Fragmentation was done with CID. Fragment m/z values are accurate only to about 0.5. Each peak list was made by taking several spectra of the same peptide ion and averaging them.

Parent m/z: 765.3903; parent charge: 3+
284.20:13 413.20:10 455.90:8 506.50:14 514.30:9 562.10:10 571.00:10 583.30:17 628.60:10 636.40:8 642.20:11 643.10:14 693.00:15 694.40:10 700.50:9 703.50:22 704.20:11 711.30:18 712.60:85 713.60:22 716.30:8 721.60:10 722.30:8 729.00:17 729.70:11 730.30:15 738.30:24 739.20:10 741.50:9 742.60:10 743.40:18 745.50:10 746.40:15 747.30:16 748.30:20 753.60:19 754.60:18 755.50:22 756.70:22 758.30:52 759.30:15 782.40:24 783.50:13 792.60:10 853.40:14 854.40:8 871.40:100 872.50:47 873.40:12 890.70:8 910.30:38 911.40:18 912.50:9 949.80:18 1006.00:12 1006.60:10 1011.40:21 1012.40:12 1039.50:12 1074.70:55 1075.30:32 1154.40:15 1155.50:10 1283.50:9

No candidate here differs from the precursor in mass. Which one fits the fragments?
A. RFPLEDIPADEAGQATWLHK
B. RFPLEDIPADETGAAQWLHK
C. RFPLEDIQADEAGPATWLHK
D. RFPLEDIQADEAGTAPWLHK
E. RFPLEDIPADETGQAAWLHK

RFPLEDIPADETGAAQWLHK, labeled B.

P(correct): 0.99
What each peak is: 871.40: b7; 712.60: y13++; 1074.70: b19++; 758.30: b6; 872.50: b7 isotope; 910.30: y8; 782.40: y6; 756.70: b14++; 1011.40: y9; 911.40: y8 isotope; 711.30: y5; 583.30: y4; 693.00: b12++; 759.30: b6 isotope; 730.30: a6; 853.40: y7; 284.20: y2; 783.50: y6 isotope; 1006.00: b18++; 1039.50: b9; 1012.40: y9 isotope; 642.20: b11++; 792.60: b15++; 721.60: b13++; 571.00: y10++; 514.30: b4; 1283.50: b11; 455.90: y8++; 716.30: b19+++